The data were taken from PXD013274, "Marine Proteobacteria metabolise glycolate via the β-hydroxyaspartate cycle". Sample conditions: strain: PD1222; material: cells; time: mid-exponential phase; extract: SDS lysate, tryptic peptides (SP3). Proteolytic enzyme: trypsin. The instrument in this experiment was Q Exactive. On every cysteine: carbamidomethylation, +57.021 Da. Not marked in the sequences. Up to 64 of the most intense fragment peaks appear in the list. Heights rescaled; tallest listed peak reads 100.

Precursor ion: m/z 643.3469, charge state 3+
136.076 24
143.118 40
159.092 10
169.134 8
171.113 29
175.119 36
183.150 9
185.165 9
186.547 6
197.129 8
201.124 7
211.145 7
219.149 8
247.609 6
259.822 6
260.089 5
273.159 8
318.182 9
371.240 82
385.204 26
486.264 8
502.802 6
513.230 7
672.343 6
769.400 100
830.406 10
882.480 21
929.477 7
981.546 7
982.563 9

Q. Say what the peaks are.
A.
| m/z | ion |
|---|---|
| 143.12 | a2+ |
| 159.09 | Imm-W |
| 169.13 | int PV-CO |
| 171.11 | b2+ |
| 175.12 | y1+ |
| 183.15 | int LP-CO |
| 197.13 | int PV |
| 201.12 | int TV |
| 211.15 | int LP |
| 260.09 | int SGD |
| 318.18 | b3+ |
| 371.24 | y3+ |
| 385.20 | y6++ |
| 486.26 | y4+ |
| 672.34 | y5+ |
| 769.40 | y6+ |
| 830.41 | b9-H2O+ |
| 882.48 | y7+ |
| 929.48 | b10-H2O+ |
| 981.55 | y8+ |

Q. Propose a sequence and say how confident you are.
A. AVFVSGDATVVLPWDPVR (prob. 99%)

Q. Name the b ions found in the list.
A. b2 and b3.

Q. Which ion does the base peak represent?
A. Assignment for m/z 769.400: y6+, i.e. the last 6 residues (PWDPVR), charge 1+.

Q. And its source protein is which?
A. ADP-ribose pyrophosphatase (Pden_3860, A1B8T2), residues 192 to 209.

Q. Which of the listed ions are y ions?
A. y1, y3, y4, y5, y6, y7 and y8.